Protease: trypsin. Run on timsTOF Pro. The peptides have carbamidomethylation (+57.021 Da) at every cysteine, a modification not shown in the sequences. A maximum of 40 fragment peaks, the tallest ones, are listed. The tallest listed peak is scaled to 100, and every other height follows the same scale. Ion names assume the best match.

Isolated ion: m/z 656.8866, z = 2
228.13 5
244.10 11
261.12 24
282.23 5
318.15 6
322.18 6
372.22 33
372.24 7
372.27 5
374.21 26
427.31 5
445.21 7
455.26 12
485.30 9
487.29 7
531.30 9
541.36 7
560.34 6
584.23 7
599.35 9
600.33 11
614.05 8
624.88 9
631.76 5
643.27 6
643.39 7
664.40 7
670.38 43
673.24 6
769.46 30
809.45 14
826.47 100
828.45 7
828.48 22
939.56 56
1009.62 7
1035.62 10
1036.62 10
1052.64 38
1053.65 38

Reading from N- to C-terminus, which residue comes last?
Residue: lysine (K).

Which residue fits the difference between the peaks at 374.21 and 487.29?
The peaks are 113.08 apart, matching leucine or isoleucine (L/I) with residue mass 113.08.

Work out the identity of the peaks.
[(372.22, "y3 +PQK"), (485.30, "y4 +L"), (599.35, "y5 +N"), (670.38, "y6 +A"), (769.46, "y7 +V"), (826.47, "y8 +G"), (939.56, "y9 +L"), (1052.64, "y10 +L"), (600.33, "y11++ +M(+15.99)"), (261.12, "b2 +IM(+15.99)"), (374.21, "b3 +L"), (487.29, "b4 +L"), (643.39, "b6 +GV"), (828.48, "b8 +AN"), (809.45, "y8-NH3"), (1035.62, "y10-NH3"), (624.88, "parent-CH4SO++"), (1036.62, "y10-NH3 isotope"), (1053.65, "y10 isotope")]

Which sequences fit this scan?
IM(+15.99)LLGVANLPQK
Match confidence: very strong, 99%